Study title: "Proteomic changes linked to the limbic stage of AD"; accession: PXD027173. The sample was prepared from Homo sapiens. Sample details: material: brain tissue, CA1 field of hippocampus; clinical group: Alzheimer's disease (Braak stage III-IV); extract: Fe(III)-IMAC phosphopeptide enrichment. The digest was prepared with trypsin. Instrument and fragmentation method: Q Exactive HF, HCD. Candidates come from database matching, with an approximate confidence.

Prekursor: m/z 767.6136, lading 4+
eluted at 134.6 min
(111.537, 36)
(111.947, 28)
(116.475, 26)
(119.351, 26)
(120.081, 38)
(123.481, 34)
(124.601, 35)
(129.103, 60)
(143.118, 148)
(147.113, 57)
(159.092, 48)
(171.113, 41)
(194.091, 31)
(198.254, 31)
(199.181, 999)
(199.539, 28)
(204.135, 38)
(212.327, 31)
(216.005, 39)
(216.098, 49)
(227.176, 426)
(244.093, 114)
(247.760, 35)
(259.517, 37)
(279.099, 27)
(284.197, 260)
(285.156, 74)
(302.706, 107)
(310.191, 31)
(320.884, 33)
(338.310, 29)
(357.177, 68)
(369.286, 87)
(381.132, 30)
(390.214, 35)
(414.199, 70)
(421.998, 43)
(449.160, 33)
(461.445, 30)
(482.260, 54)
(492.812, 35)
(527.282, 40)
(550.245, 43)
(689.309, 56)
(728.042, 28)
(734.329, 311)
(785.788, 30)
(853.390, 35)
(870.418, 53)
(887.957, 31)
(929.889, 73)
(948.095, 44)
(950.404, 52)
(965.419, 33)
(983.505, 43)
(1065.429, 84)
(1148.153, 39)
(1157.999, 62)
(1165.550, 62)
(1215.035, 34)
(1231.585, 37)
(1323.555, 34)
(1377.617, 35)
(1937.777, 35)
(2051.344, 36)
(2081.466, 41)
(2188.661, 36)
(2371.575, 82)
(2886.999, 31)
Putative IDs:
1. LLGLNELDDLLGKES(+79.97)PSKDSEPSC(+57.02)WGK, probability 0.99
Mods: phosphorylation on S15 and carbamidomethylation on C24
Error: -0.1 ppm
Matched intensity: 66%
Backbone bonds with an ion: 13 of 26
Protein: Plakophilin-4 (PKP4, Q99569)
Taxon: Homo sapiens
Neutral mass: 3066.425 Da
Peak labels:
* 129.103 = y1-H2O
* 143.118 = int(LG-CO)
* 147.113 = y1
* 159.092 = W immonium
* 171.113 = int(LG)
* 199.181 = a2
* 204.135 = y2
* 216.098 = int(NE-CO)
* 227.176 = b2
* 244.093 = int(NE)
* 284.197 = b3
* 285.156 = int(GLN)
* 357.177 = int(LNE)
* 390.214 = y3
* 414.199 = int(GLNE)
* 550.245 = y4
* 689.309 = y12++
* 734.329 = y6
* 929.889 = y16++
* 950.404 = y8
* 983.505 = b9
* 1065.429 = y9
* 1157.999 = y20++
* 1165.550 = y21-H3PO4++
* 1377.617 = y12